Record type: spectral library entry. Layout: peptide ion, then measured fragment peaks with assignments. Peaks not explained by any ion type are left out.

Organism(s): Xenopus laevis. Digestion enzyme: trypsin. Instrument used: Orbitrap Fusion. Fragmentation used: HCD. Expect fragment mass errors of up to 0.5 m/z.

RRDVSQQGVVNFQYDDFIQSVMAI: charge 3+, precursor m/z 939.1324
120.22: 12 [imm F]
129.14: 12 [a1]
132.12: 16 [y1]
203.16: 45 [y2]
435.83: 6 [b7++]
464.43: 9 [b8++]
513.84: 21 [b9++]
563.23: 6 [b10++]
586.20: 6 [a5]
620.26: 10 [b11++]
693.69: 9 [b12++]
795.31: 13 [b20+++]
839.46: 11 [b14++]
896.97: 26 [b15++]
954.60: 100 [b16++]
1028.15: 82 [b17++]
1084.71: 66 [b18++]
1148.91: 46 [b19++]
1183.12: 68 [b20-H2O++]
1192.25: 50 [b20++]
1241.79: 43 [b21++]
1307.26: 22 [b22++]
P(correct): 0.99